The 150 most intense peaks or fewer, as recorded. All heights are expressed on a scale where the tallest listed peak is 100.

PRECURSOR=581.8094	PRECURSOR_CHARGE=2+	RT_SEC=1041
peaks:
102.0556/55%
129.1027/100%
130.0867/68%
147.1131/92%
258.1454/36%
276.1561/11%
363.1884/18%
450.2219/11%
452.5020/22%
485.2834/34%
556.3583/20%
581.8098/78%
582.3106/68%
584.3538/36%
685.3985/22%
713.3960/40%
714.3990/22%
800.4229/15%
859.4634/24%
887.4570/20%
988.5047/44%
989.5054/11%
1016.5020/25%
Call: (cam)-RATVVESSEK
Est. probability: 55%
Precursor neutral mass: 1161.604 Da
Ion assignments:
y1 +K 147.1131
y2 +E 276.1561
y3 +S 363.1884
y4 +S 450.2219
b4 485.2834
b5 +V 584.3538
b6 +E 713.3960
b7 +S 800.4229
b8 +S 887.4570
b9 +E 1016.5020
y1-H2O 129.1027
y1-NH3 130.0867
y2-H2O 258.1454
a5 556.3583
a6 685.3985
a8 859.4634
a9 988.5047
precursor++ 581.8098
imm. E 102.0556
precursor++ isotope 582.3106
b6 isotope 714.3990
a9 isotope 989.5054

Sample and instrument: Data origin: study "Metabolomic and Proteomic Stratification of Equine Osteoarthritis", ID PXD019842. Sample source (organism): Equus caballus. Conditions of this sample: material: synovial fluid; extract: ProteoMiner depleted. Protease used: trypsin. The data come from Q Exactive.